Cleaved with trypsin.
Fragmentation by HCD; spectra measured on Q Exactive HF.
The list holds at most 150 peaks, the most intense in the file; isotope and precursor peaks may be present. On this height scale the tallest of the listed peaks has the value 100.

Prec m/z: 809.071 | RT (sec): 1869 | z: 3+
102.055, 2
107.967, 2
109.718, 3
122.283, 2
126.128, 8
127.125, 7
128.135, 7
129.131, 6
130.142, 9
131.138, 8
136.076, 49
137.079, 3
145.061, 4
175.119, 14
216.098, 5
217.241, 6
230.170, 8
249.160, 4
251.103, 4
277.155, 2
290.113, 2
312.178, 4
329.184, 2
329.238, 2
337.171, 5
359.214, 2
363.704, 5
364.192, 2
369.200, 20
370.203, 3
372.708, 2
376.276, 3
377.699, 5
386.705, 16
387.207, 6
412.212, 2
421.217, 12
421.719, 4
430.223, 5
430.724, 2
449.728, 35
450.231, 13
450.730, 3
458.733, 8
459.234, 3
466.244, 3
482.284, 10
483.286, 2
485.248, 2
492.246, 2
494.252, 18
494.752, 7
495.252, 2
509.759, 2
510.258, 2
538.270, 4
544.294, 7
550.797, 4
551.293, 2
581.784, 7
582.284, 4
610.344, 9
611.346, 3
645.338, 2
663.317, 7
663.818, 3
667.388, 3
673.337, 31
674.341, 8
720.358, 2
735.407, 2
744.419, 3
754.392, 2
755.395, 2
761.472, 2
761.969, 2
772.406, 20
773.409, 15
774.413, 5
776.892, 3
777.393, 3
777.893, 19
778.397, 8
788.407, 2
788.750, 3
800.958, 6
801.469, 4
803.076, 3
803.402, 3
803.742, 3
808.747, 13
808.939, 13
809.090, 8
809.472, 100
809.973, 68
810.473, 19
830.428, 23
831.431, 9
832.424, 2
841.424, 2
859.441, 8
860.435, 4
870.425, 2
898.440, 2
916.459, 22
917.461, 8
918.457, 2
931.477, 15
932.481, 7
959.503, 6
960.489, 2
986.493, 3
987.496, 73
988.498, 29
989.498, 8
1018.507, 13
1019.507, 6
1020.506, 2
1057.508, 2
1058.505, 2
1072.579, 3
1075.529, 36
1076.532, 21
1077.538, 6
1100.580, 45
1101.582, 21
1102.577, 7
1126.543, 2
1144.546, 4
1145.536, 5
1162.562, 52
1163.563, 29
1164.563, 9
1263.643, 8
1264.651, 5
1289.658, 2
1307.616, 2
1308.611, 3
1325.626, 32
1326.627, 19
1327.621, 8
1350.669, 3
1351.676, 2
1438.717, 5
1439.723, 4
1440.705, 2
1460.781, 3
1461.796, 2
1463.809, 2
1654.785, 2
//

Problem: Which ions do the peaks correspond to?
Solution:
102.055 imm E
126.128 reporter
127.125 reporter
128.135 reporter
129.131 reporter
130.142 reporter
131.138 reporter
136.076 imm Y
137.079 imm Y iso1
145.061 int SG
175.119 y1
216.098 int SGA
230.170 tag ion
249.160 int LY-CO
251.103 int YS
277.155 int LY
312.178 y2
329.184 int SGAL
359.214 b1
369.200 y3
370.203 y3 iso1
466.244 y8^2
482.284 y4
483.286 y4 iso1
509.759 y9^2
510.258 y9^2 iso1
538.270 y10^2
544.294 b3
581.784 y11^2
582.284 y11^2 iso1
610.344 y5
611.346 y5 iso1
645.338 a4
663.317 y12^2
663.818 y12^2 iso1
673.337 b4
674.341 b4 iso1
754.392 b5-H2O
755.395 b5-H2O iso1
772.406 b5
773.409 b5 iso1
774.413 b5 iso2
830.428 y7
831.431 y7 iso1
841.424 b6-H2O
859.441 b6
898.440 b7-H2O
916.459 b7
917.461 b7 iso1
918.457 b7 iso2
931.477 y8
932.481 y8 iso1
959.503 a8
987.496 b8
988.498 b8 iso1
989.498 b8 iso2
1018.507 y9
1019.507 y9 iso1
1020.506 y9 iso2
1058.505 y10-NH3
1072.579 a9
1075.529 y10
1076.532 y10 iso1
1077.538 y10 iso2
1100.580 b9
1101.582 b9 iso1
1102.577 b9 iso2
1144.546 y11-H2O
1145.536 y11-NH3
1162.562 y11
1163.563 y11 iso1
1164.563 y11 iso2
1263.643 b10
1264.651 b10 iso1
1307.616 y12-H2O
1308.611 y12-NH3
1325.626 y12
1326.627 y12 iso1
1327.621 y12 iso2
1350.669 b11
1351.676 b11 iso1
1438.717 y13
1439.723 y13 iso1

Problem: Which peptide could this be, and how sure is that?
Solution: (+229.16)-EGQEVSGALYSGSTGYQIGHR (prob. 99%)

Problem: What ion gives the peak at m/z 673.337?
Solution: The annotation at m/z 673.337 is b4, which stands for the first 4 residues (EGQE), charge 1+.